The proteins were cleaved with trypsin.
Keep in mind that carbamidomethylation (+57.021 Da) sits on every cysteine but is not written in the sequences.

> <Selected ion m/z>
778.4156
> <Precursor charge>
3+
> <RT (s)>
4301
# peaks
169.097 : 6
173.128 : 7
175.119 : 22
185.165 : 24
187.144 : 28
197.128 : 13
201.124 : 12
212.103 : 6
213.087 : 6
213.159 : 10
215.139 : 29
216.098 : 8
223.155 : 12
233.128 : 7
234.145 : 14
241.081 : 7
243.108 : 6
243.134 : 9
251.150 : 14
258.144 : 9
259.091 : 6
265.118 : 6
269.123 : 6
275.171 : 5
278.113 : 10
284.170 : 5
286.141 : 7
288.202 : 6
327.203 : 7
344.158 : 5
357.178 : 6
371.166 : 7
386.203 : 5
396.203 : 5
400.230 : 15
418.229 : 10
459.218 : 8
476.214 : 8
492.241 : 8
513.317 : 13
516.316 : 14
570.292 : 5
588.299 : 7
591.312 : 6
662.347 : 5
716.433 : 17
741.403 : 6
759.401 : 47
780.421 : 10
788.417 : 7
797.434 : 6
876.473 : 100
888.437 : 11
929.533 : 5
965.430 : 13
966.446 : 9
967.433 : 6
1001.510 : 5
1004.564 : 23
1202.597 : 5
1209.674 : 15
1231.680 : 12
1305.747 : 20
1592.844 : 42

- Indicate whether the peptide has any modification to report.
  No, none.

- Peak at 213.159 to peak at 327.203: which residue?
  The match is asparagine (N): gap 114.044, residue mass 114.043.

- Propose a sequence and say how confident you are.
  LVNATQNPYTNIKPHELPQR
Match confidence: 99%
Alternatives: none

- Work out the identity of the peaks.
  175.119  y_1
400.230  y_3
513.317  y_4
876.473  y_7
1004.564  y_8
1231.680  y_10
1592.844  y_13
213.159  b_2
327.203  b_3
741.403  b_7
1001.510  b_9
788.417  y_13-NH3^2
185.165  a_2
344.158  TQN internal
386.203  VNAT internal
476.214  NPYT internal

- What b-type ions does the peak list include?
  b2, b3, b7 and b9.

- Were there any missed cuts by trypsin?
  Zero.

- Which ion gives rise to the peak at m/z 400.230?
  m/z 400.230: y_3, the last 3 residues (PQR), charge 1+.

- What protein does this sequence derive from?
  Putative alpha-actinin (G4VBW4), residues 583 to 602.